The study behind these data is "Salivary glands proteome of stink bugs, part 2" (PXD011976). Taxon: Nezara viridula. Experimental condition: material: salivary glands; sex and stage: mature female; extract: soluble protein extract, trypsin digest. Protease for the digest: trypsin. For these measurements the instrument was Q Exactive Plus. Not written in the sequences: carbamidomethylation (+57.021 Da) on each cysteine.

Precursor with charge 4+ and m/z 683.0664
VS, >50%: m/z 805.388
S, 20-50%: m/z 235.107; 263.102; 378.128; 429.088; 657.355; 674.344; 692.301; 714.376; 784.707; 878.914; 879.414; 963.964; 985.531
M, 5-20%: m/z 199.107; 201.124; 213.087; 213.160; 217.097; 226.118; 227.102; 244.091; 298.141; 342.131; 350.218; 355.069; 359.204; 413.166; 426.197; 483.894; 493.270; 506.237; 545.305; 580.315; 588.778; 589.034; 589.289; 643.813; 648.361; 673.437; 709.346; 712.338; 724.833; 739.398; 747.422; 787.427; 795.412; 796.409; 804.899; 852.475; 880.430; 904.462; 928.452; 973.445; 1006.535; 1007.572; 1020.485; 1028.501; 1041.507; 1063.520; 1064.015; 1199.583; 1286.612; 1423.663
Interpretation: FDDPEAQAVFWHSSAHVLGEAMER - 0.99
Modifications: none
Theoretical neutral mass: 2728.2340 Da
Error: +0.9 ppm
Matched intensity: 60%
Protein: threonine--tRNA ligase (NEZAVI_LOCUS11481, A0A9P0HIP2)
Residues: 202-225
Residues whose order the peaks leave open: F1-D2, P4-E5, A6-Q7, F10-W11, S14-A15, G19-E20, A21-R24
Peak assignments:
  199.107 int PE-CO
  213.087 int DP
  213.160 int VL
  227.102 int PE
  235.107 a2
  263.102 b2
  298.141 int PEA
  342.131 int DPE
  350.218 int HVL
  378.128 b3
  413.166 int DPEA
  426.197 int PEAQ
  506.237 y4
  643.813 y12 2+
  692.301 y6
  709.346 y19 3+
  712.338 y13 2+
  784.707 y21 3+
  805.388 y7
  878.914 y15 2+
  879.414 y15 2+ M+1
  904.462 y8
  928.452 y16 2+
  963.964 y17 2+
  1041.507 y9
  1063.520 y19 2+
  1064.015 y19 2+ M+1
  1199.583 y11
  1286.612 y12
  1423.663 y13